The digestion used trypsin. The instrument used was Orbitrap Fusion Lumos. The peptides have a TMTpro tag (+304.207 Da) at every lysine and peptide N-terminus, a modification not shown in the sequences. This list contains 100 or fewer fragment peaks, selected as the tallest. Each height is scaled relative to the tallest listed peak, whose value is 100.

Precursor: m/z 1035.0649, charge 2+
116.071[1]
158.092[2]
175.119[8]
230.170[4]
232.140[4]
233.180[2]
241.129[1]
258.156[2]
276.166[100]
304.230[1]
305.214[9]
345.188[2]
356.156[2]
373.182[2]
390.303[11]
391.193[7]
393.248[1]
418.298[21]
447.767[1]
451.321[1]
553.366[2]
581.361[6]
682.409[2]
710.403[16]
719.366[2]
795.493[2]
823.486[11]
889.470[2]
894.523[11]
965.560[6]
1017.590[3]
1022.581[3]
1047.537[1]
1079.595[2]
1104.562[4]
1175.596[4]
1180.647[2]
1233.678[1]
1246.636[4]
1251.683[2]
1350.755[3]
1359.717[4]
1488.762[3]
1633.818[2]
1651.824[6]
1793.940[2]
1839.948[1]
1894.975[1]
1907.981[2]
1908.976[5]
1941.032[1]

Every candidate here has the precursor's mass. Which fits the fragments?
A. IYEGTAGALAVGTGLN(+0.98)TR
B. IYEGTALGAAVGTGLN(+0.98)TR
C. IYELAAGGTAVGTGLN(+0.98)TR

C fits best.

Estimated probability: 99%
Annotated peaks: 158.092 = y1-NH3; 175.119 = y1; 258.156 = y2-H2O; 276.166 = y2; 305.214 = whole tag; 373.182 = y3-H2O; 390.303 = a1; 391.193 = y3; 418.298 = b1; 553.366 = a2; 581.361 = b2; 682.409 = a3; 710.403 = b3; 719.366 = y7; 795.493 = a4; 823.486 = b4; 889.470 = y9; 894.523 = b5; 965.560 = b6; 1022.581 = b7; 1047.537 = y11; 1079.595 = b8; 1104.562 = y12; 1175.596 = y13; 1180.647 = b9; 1233.678 = b10-H2O; 1246.636 = y14; 1251.683 = b10; 1350.755 = b11; 1359.717 = y15; 1488.762 = y16; 1633.818 = y17-H2O; 1651.824 = y17; 1793.940 = b16